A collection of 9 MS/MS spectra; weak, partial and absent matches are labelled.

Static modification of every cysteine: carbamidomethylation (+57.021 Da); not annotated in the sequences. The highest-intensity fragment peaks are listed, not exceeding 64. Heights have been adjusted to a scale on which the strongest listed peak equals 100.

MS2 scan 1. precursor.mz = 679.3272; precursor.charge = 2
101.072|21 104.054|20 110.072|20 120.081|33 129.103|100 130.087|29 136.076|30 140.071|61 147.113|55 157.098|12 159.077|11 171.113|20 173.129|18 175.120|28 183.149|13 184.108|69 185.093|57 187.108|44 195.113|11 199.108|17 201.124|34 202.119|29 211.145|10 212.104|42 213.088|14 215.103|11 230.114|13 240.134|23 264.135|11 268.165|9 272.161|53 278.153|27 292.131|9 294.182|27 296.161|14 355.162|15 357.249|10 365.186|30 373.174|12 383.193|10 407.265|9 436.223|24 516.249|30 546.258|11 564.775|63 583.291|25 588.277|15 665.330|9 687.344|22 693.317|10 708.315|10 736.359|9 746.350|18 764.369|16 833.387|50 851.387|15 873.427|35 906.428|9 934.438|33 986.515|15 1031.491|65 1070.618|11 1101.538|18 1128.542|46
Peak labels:
ion	m/z
a1	101.072
immonium M	104.054
immonium F	120.081
y1-H2O	129.103
y1-NH3	130.087
immonium Y	136.076
y1	147.113
internal AS	159.077
internal TP-CO	171.113
internal PP	195.113
internal TP	199.108
a2	202.119
b2-H2O	212.104
b2-NH3	213.088
b2	230.114
y2	278.153
internal TPP	296.161
y3	365.186
internal PPTS	383.193
y4	436.223
y9 2+	516.249
internal PPTSY	546.258
y10 2+	564.775
y5	583.291
y6	746.350
y7	833.387
y8	934.438
y9	1031.491
y10	1128.542
Match: QTPPTSYFASMK (almost certain)

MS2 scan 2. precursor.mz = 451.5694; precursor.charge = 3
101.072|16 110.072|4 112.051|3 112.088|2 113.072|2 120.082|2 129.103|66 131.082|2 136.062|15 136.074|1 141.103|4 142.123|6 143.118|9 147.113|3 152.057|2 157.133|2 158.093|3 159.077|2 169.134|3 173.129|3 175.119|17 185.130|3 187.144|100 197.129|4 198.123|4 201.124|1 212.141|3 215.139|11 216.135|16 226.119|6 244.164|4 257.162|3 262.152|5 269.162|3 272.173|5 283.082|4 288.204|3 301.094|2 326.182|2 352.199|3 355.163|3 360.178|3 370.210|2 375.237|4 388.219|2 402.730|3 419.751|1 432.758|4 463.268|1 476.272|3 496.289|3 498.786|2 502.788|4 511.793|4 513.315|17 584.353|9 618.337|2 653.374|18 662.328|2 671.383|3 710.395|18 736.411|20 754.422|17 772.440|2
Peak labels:
ion	m/z
immonium Q	101.072
immonium R-NH3	112.088
internal AS-CO	131.082
internal LA-CO	157.133
y1-NH3	158.093
internal AS	159.077
y1	175.119
internal LA	185.130
a2	187.144
b2-H2O	197.129
internal PQ-CO	198.123
b2	215.139
internal SK	216.135
internal PQ	226.119
y4 2+	257.162
y2	288.204
internal ASKT	388.219
y4-NH3	496.289
y4	513.315
y5	584.353
y6-H3PO4	653.374
y7-H3PO4	754.422
Match: TLASKTS[+79.9663]APQLR (highly likely); or TLASKT[+79.9663]SAPQLR (less likely); or TLAS[+79.9663]KTSAPQLR (less likely)

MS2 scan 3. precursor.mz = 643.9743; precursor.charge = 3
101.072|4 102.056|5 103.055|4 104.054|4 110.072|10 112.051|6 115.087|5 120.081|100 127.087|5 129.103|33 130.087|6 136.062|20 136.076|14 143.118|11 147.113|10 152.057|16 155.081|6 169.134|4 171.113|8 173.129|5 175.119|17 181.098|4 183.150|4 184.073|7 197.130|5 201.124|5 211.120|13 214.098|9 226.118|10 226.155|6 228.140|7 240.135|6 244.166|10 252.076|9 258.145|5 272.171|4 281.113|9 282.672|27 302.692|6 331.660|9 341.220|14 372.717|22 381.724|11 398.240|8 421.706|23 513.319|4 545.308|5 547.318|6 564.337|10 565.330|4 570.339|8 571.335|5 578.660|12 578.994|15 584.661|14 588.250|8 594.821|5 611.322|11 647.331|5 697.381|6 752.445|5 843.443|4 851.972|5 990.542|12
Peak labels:
ion	m/z
immonium F	120.081
internal PG-CO	127.087
y1-H2O	129.103
y1-NH3	130.087
immonium Y	136.076
y1	147.113
internal PG	155.081
y3 2+	171.113
b2-NH3	211.120
y2-H2O	226.155
y2	244.166
b5-H3PO4 2+	282.672
b5 2+	331.660
y3	341.220
y4	398.240
b7-H3PO4 2+	421.706
y5	545.308
b5-H3PO4	564.337
prec-H3PO4 3+	611.322
y9	990.542
Match: ARPRT[+79.9663]PT[+79.9663]PGKYFGPPK (highly likely)

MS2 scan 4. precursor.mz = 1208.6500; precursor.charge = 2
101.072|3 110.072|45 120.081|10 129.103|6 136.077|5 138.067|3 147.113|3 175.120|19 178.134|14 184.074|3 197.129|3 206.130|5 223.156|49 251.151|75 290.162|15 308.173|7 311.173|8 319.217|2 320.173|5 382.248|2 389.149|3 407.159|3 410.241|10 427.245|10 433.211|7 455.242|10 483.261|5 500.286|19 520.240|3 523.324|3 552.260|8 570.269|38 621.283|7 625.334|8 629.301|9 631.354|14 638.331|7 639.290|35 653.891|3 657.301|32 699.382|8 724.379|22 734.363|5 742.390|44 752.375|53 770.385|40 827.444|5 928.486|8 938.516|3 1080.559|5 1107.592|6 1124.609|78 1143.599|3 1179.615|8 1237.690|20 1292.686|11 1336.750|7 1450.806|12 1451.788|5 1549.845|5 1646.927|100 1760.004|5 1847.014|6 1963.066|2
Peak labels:
ion	m/z
immonium Q	101.072
immonium H	110.072
immonium F	120.081
y1	175.120
internal PV	197.129
a2	223.156
b2	251.151
b3-H2O	290.162
b3	308.173
internal PVN	311.173
internal GFDS	407.159
internal PVNV	410.241
a4	427.245
internal LGFD	433.211
b4	455.242
y4-NH3	483.261
y4	500.286
internal PVNVI	523.324
b5-H2O	552.260
b5	570.269
internal PVTQAQ	625.334
b12-NH3 2+	638.331
b6-H2O	639.290
b6	657.301
y6	699.382
a7	742.390
b7-H2O	752.375
b7	770.385
y7	827.444
y8	928.486
b10	1080.559
y10-NH3	1107.592
y10	1124.609
b11	1179.615
y11	1237.690
b12	1292.686
y12	1336.750
y13	1450.806
y15	1646.927
y16	1760.004
y17	1847.014
Match: HLGFDSIPVNVIPVTQAQPVER (almost certain)

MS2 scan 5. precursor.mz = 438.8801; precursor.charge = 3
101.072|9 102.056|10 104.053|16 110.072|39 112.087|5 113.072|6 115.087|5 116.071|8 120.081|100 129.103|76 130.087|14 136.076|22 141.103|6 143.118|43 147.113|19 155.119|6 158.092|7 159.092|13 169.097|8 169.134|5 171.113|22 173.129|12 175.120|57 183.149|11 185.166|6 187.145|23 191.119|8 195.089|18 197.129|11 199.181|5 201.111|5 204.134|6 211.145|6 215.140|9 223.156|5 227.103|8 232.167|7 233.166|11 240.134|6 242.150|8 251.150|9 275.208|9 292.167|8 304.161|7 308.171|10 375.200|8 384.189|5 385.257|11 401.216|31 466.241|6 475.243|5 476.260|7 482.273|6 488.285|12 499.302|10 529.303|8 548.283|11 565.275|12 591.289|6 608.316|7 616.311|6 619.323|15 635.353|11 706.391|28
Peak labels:
ion	m/z
immonium Q	101.072
immonium E	102.056
immonium M	104.053
immonium H	110.072
immonium R-NH3	112.087
immonium F	120.081
y1-NH3	158.092
y1	175.120
b2	195.089
y3 2+	201.111
y2	304.161
b3	308.171
y3-NH3	384.189
y3	401.216
y4	548.283
b5	565.275
y5	619.323
Match: GHLQEMAFPER (almost certain)

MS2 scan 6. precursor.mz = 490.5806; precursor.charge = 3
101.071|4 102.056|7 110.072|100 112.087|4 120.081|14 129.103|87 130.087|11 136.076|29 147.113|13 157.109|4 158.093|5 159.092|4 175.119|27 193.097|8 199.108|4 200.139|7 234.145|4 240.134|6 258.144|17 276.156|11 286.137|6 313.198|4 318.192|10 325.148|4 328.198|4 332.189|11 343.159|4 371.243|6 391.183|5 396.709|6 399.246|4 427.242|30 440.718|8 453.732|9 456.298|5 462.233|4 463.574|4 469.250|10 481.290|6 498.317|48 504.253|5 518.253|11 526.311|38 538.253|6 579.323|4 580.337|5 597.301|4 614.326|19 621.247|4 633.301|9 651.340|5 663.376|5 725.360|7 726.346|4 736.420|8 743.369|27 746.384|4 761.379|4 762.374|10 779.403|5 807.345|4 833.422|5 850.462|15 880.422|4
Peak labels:
ion	m/z
immonium E	102.056
immonium H	110.072
immonium R-NH3	112.087
y1-H2O	157.109
y1-NH3	158.093
y1	175.119
b3	313.198
b6 2+	332.189
y3-CH4SO	371.243
b7 2+	396.709
a4	399.246
b4	427.242
b8 2+	453.732
prec-CH4SO 3+	469.250
a5	498.317
b9 2+	518.253
b5	526.311
y5-CH4SO	614.326
b6	663.376
y6-CH4SO	743.369
Match: RGVNVHENEIM[+15.9949]R (almost certain)

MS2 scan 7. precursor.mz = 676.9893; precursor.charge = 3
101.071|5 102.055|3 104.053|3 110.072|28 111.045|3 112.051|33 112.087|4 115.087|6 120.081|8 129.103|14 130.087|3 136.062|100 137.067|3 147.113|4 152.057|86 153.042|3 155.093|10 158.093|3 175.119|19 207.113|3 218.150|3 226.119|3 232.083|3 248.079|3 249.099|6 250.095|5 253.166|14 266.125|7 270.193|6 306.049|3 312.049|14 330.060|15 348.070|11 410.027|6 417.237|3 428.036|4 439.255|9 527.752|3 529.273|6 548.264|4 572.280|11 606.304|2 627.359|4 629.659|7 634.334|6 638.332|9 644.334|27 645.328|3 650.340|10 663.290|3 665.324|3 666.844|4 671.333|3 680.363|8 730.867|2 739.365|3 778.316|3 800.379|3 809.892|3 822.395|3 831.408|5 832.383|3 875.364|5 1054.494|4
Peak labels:
ion	m/z
immonium E	102.055
immonium R-NH3	112.087
y1-NH3	158.093
y1	175.119
b2-NH3	253.166
b2	270.193
b8-H3PO4 2+	439.255
y10 2+	527.752
y5	572.280
prec-H3PO4 3+	644.334
b13-H3PO4 2+	680.363
y14-H3PO4 2+	739.365
y16-H3PO4 2+	831.408
y10	1054.494
Match: LRPSRPTS[+79.9663]PPNSSPNGER (more likely than not); or LRPSRPT[+79.9663]SPPNSSPNGER (less likely); or LRPS[+79.9663]RPTSPPNSSPNGER (less likely)

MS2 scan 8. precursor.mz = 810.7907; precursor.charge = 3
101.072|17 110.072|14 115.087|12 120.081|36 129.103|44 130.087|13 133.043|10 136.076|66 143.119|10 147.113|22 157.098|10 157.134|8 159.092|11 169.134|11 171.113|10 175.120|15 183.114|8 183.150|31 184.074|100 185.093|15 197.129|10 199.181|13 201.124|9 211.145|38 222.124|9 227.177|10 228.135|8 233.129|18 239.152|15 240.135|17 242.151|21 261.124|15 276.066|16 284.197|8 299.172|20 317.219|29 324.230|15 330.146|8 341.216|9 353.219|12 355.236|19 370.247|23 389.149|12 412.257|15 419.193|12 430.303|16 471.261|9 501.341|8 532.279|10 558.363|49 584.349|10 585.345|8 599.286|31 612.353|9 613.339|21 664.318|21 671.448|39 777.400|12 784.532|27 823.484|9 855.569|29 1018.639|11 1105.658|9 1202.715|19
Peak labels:
ion	m/z
a1	101.072
b2-H2O 2+	120.081
y1-H2O	129.103
y1-NH3	130.087
immonium C(cam)	133.043
immonium Y	136.076
internal IG-CO	143.119
y1	147.113
internal PS-CO	157.098
internal IG	171.113
internal LP-CO	183.150
internal PS	185.093
internal LL-CO	199.181
internal LP	211.145
internal LL	227.177
internal PY-CO	233.129
b2-H2O	239.152
b2-NH3	240.135
internal IGA	242.151
internal PY	261.124
internal CD	276.066
internal LIG	284.197
internal GAIG	299.172
y3	317.219
internal PLL	324.230
b3-NH3	353.219
internal ALIG	355.236
b3	370.247
internal LCD	389.149
internal PSYA	419.193
y4	430.303
internal LPYP	471.261
y5	501.341
internal PSYAL	532.279
y6	558.363
internal PYPLL	584.349
internal PLLCD	599.286
b5-H2O	612.353
b5-NH3	613.339
y7	671.448
y8	784.532
y9	855.569
y10	1018.639
y11	1105.658
y12	1202.715
Match: QKLPYPLLCDPSYALIGAIGLK (almost certain)

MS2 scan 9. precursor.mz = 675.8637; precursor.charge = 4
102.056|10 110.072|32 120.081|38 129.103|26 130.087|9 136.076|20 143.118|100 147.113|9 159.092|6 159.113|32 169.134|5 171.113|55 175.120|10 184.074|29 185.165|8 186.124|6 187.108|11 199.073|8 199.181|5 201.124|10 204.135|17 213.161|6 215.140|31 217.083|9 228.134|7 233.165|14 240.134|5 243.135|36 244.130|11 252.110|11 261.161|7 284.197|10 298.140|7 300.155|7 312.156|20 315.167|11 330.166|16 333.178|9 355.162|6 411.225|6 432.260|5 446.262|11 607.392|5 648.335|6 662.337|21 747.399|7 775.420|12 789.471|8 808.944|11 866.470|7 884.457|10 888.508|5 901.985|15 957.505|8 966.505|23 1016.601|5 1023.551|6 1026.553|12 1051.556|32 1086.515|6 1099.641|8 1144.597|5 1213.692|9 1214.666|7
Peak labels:
ion	m/z
immonium E	102.056
y1-H2O	129.103
y1-NH3	130.087
a2	143.118
y1	147.113
b2	171.113
internal VL-CO	185.165
y2-H2O	186.124
y2-NH3	187.108
internal ES-H2O	199.073
internal IS	201.124
y2	204.135
internal VL	213.161
internal LE-CO	215.140
internal ES	217.083
internal LE	243.135
internal DK	244.130
b3	284.197
internal GIE	300.155
internal LES-H2O	312.156
y3-H2O	315.167
internal LES	330.166
y3	333.178
y4	446.262
y6	662.337
y7	775.420
y14 2+	808.944
y15 2+	866.470
y8	888.508
y16 2+	901.985
y17-H2O 2+	957.505
y17 2+	966.505
y9	1016.601
y19 2+	1051.556
y21 2+	1144.597
Match: AVLESVGIEADSERLDKLISELEGK (almost certain)

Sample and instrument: Sampled organism(s): Neurospora crassa. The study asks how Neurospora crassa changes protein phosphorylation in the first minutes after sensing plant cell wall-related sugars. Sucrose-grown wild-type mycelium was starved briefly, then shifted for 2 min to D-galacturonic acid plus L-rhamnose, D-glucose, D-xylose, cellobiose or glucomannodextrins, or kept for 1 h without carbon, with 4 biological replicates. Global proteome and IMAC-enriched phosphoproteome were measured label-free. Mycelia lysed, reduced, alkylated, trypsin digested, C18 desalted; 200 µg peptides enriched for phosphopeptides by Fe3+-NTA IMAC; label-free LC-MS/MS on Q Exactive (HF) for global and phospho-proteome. The digesting enzyme was trypsin.